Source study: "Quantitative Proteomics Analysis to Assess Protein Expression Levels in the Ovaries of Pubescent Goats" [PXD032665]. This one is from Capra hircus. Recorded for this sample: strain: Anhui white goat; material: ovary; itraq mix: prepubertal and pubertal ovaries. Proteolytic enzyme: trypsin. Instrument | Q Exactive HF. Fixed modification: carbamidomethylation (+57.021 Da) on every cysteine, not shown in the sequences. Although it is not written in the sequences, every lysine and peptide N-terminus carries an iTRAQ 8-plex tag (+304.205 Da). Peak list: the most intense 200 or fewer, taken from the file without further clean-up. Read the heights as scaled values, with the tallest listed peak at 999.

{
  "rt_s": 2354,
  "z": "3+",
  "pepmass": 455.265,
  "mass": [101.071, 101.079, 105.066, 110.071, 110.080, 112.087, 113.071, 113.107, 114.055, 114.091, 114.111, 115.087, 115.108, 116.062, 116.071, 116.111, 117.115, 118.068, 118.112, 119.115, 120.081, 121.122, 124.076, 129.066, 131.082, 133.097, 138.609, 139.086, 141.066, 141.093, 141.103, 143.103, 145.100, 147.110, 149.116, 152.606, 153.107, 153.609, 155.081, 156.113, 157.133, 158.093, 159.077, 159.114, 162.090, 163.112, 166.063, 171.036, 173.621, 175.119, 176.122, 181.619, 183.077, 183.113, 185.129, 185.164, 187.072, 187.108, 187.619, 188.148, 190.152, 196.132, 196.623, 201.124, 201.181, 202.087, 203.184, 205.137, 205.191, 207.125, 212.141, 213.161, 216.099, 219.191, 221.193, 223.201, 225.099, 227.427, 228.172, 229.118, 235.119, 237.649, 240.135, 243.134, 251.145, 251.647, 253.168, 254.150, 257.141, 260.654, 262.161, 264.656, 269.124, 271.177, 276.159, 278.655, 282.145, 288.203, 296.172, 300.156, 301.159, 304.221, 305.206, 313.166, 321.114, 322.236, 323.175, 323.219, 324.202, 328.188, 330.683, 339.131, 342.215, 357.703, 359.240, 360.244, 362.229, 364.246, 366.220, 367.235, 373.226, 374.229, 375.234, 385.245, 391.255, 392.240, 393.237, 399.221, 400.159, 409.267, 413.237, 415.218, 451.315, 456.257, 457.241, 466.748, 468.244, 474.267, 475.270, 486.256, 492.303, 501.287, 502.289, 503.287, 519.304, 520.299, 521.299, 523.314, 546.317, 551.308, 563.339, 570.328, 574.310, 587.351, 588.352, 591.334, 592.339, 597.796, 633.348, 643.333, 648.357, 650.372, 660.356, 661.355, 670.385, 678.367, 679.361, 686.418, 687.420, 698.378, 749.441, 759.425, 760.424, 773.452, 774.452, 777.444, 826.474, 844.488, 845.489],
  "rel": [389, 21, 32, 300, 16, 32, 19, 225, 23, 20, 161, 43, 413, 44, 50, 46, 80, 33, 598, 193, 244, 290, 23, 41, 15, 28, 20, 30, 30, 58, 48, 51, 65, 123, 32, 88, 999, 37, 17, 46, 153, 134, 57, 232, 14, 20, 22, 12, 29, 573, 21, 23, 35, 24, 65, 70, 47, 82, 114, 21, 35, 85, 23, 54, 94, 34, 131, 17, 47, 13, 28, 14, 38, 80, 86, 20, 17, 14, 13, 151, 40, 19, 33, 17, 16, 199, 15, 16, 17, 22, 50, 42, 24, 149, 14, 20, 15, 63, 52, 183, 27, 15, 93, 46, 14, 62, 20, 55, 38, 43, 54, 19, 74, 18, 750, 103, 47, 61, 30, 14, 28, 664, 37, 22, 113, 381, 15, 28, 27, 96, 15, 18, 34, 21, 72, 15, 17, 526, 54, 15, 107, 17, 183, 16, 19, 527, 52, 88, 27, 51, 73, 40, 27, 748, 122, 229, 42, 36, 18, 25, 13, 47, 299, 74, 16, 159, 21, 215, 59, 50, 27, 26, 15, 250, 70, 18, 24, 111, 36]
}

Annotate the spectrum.
* 101.071 = imm Q
* 112.087 = imm R-NH3
* 113.107 = reporter
* 114.111 = reporter
* 115.108 = reporter
* 116.111 = reporter
* 117.115 = reporter
* 118.112 = reporter
* 119.115 = reporter
* 121.122 = reporter
* 131.082 = AS-CO internal
* 141.066 = AS-H2O internal
* 157.133 = AI-CO internal
* 158.093 = y1-NH3
* 159.077 = AS internal
* 159.114 = SV-CO internal
* 175.119 = y1
* 176.122 = y1 isotope
* 185.129 = AI internal
* 185.164 = VL-CO internal
* 187.072 = DA internal
* 187.108 = SV internal
* 201.124 = LD-CO internal
* 213.161 = VL internal
* 229.118 = LD internal
* 271.177 = y2-NH3
* 288.203 = y2
* 300.156 = LDA internal
* 301.159 = LDA internal isotope
* 328.188 = VLD internal
* 342.215 = y3-NH3
* 359.240 = y3
* 360.244 = y3 isotope
* 364.246 = a1
* 392.240 = b1
* 399.221 = VLDA internal
* 413.237 = LDAI internal
* 415.218 = SVLD internal
* 456.257 = y4-H2O
* 457.241 = y4-NH3
* 474.267 = y4
* 475.270 = y4 isotope
* 492.303 = a2
* 502.289 = b2-H2O
* 503.287 = b2-H2O isotope
* 520.299 = b2
* 521.299 = b2 isotope
* 563.339 = a3
* 570.328 = y5-NH3
* 574.310 = b3-NH3
* 587.351 = y5
* 588.352 = y5 isotope
* 591.334 = b3
* 592.339 = b3 isotope
* 650.372 = a4
* 660.356 = b4-H2O
* 661.355 = b4-H2O isotope
* 678.367 = b4
* 686.418 = y6
* 687.420 = y6 isotope
* 749.441 = a5
* 759.425 = b5-H2O
* 760.424 = b5-H2O isotope
* 773.452 = y7
* 774.452 = y7 isotope
* 777.444 = b5
* 826.474 = y8-H2O
* 844.488 = y8
* 845.489 = y8 isotope

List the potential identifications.
SQASVLDAIR
Estimated probability: 99%
Lower-ranked matches: none

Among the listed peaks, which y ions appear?
y1, y2, y3, y4, y5, y6, y7 and y8.

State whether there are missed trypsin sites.
None were missed.